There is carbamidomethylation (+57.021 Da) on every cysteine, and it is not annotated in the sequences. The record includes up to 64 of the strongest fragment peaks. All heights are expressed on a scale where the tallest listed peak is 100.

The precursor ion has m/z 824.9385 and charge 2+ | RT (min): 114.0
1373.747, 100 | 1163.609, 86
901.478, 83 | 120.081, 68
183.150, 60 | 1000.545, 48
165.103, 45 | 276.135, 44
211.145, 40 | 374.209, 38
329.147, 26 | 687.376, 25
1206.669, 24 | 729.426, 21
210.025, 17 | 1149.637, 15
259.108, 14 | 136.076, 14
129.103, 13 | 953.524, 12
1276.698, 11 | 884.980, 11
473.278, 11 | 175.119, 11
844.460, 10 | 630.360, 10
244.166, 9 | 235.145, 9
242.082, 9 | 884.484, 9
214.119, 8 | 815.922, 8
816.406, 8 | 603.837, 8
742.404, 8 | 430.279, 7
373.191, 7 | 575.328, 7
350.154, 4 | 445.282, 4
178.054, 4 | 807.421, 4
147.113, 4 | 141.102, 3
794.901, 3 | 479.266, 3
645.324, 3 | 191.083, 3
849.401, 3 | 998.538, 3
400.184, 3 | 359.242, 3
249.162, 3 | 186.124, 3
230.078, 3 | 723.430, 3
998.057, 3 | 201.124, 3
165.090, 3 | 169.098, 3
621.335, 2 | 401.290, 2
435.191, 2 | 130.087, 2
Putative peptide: FQPIYVGDVAEAIAR (99%)
Mods: none | Share of listed intensity explained: 70% | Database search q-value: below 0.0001 | Observed mass: 1647.862 Da | Order not fixed by the main ion series: F1-Q2, A10-E11, I13-A14
Peaks accounted for:
m/z 175.12: y1+
m/z 359.24: y3+
m/z 430.28: y4+
m/z 630.36: y6+
m/z 729.43: y7+
m/z 844.46: y8+
m/z 901.48: y9+
m/z 1000.55: y10+
m/z 1163.61: y11+
m/z 1276.70: y12+
m/z 1373.75: y13+
m/z 687.38: y13++
m/z 276.14: b2+
m/z 373.19: b3+
m/z 742.40: y14-H2O++
m/z 259.11: b2-NH3+
m/z 183.15: int PI-CO
m/z 211.15: int PI
m/z 374.21: int PIY
m/z 435.19: int YVGD
m/z 473.28: int PIYV
m/z 645.32: int PIYVGD
m/z 120.08: immonium F
m/z 136.08: immonium Y

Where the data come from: The protease here was trypsin. Spectrometer: Q Exactive.